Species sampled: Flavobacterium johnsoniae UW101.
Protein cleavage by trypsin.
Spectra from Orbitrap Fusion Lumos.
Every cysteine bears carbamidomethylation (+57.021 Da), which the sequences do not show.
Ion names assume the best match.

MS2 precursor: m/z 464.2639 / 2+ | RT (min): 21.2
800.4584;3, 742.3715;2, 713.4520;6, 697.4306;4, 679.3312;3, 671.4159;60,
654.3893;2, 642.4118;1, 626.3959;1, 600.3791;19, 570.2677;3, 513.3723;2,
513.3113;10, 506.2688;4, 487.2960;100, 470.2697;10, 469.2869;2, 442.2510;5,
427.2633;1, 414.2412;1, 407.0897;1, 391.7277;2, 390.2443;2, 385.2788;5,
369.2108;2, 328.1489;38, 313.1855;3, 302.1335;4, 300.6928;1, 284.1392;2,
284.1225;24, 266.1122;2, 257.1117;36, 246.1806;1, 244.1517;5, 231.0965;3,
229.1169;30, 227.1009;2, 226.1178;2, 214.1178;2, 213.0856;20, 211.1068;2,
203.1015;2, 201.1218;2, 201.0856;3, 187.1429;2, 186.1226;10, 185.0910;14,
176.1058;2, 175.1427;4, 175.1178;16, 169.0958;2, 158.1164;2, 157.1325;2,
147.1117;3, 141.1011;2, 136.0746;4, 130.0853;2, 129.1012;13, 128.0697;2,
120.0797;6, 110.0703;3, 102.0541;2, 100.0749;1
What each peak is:
100.0749: a1
102.0541: imm(E)
128.0697: b1
175.1178: y1
185.0910: internal PS
201.0856: internal EA
229.1169: a2
244.1517: y4^2
257.1117: b2
300.6928: y5^2
313.1855: internal PSK
328.1489: b3
369.2108: internal AIPS
390.2443: y3
391.7277: y7-H2O^2
469.2869: y4-H2O
470.2697: y4-NH3
487.2960: y4
600.3791: y5
654.3893: y6-NH3
671.4159: y6
800.4584: y7
Sequences that fit:
* (+26)-TEAIPSKR, 90%
PTMs: an acetaldehyde adduct on the N-terminus
Monoisotopic mass: 926.5185 Da
Error: -5.7 ppm
Bonds covered: 6 of 7
Protein's organism: Flavobacterium johnsoniae
Order not shown by the fragments: S6-K7